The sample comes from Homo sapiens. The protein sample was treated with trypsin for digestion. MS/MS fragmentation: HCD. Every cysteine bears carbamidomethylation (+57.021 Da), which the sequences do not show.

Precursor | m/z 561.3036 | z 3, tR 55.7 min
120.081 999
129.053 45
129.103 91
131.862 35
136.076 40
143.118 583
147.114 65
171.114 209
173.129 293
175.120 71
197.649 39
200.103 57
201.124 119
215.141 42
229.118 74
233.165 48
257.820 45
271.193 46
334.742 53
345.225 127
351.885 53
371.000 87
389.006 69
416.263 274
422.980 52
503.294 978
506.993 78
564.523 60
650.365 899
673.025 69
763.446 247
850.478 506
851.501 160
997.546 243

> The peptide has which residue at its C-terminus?
R, that is, arginine.

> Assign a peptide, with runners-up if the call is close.
GITVENAFSLFSAAVR - 0.99

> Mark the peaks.
m/z 120.08: immonium F
m/z 143.12: a2
m/z 171.11: b2
m/z 173.13: internal TV-28
m/z 175.12: y1
m/z 201.12: internal TV
m/z 215.14: internal IT
m/z 229.12: internal VE
m/z 345.23: y3
m/z 416.26: y4
m/z 503.29: y5
m/z 650.37: y6
m/z 763.45: y7
m/z 850.48: y8
m/z 997.55: y9

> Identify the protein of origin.
RCC1 and BTB domain-containing protein 1 (RCBTB1, Q8NDN9), residues 466 to 481.